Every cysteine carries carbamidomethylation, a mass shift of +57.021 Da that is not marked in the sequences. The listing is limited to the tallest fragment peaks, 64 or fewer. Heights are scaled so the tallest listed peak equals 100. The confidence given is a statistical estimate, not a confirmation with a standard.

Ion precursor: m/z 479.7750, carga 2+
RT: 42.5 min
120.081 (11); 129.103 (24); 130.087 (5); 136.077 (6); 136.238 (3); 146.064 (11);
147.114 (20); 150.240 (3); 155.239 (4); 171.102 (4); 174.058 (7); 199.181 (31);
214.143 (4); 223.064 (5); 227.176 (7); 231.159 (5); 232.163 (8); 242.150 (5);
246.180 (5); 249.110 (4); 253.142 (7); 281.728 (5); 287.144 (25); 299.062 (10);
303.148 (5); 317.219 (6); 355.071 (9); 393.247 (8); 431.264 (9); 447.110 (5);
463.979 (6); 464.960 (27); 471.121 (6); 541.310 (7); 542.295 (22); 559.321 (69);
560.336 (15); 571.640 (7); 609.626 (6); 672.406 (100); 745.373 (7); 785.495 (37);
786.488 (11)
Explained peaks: 147.114 -> y1, 246.180 -> y2, 317.219 -> y3, 431.264 -> y4, 559.321 -> y5, 672.406 -> y6, 785.495 -> y7, 393.247 -> y7²⁺, 174.058 -> b1, 287.144 -> b2, 129.103 -> y1-H2O, 130.087 -> y1-NH3, 542.295 -> y5-NH3, 146.064 -> a1, 199.181 -> internal-LL-CO, 227.176 -> internal-LL, 242.150 -> internal-LQ
Best candidate: (+42.01)-MLLQNAVK
ID confidence: 0.99
Mods: acetylation on the N-terminus
Molecular formula: C42H75N11O12S
Error: +3.9 ppm
Stretches of unproven order: none

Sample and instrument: The sample comes from Homo sapiens. The proteins were cleaved with trypsin. Fragmentation used: HCD.